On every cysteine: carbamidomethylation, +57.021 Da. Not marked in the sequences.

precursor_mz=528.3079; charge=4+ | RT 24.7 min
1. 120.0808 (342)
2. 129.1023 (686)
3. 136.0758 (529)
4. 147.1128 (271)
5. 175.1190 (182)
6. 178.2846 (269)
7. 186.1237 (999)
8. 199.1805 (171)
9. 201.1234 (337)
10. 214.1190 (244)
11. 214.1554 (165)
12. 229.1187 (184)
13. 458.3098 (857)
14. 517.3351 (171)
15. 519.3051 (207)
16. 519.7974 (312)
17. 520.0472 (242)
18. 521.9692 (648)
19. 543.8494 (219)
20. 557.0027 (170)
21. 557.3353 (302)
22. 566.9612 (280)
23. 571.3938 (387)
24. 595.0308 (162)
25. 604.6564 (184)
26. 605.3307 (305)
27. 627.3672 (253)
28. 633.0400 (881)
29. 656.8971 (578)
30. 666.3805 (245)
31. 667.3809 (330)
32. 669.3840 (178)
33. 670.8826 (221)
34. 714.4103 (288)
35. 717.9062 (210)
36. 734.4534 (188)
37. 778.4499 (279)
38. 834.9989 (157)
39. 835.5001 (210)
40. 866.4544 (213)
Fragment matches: 147.1128 -> y1 +K, 517.3351 -> y5, 543.8494 -> y10(2+), 656.8971 -> y12(2+) +PE, 714.4103 -> y13(2+) +D, 519.3051 -> y14(3+) +K, 834.9989 -> y15(2+) +L, 557.0027 -> y15(3+), 633.0400 -> y17(3+) +DI, 214.1190 -> b2 +NV, 129.1023 -> y1-H2O, 666.3805 -> b6-NH3, 186.1237 -> a2, 557.3353 -> y15(3+) 13C, 835.5001 -> y15(2+) 13C
Rank 1: NVDILKDPETVKQLGSILK
Reliability: 0.90
Runners-up: none close
Modifications: none
Calculated monoisotopic mass: 2109.2045 Da
Error: -1.0 ppm
Matched intensity: 43%
Bond coverage: 8 of 18
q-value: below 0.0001
From protein: Exportin-1 (Xpo1, Q6P5F9)
Organism: Mus musculus
Neutral mass: 2109.202 Da

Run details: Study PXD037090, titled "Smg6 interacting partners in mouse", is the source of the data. The sample analysed here came from Mus musculus. The sample: material: chromatoid body from testis; genotype: control (Smg6 floxed, Ngn3-Cre negative); extract: DDX4 immunoprecipitation (chromatoid body isolation). Protease for the digest: trypsin. For these measurements the instrument was LTQ Orbitrap Elite and fragmentation was done by HCD.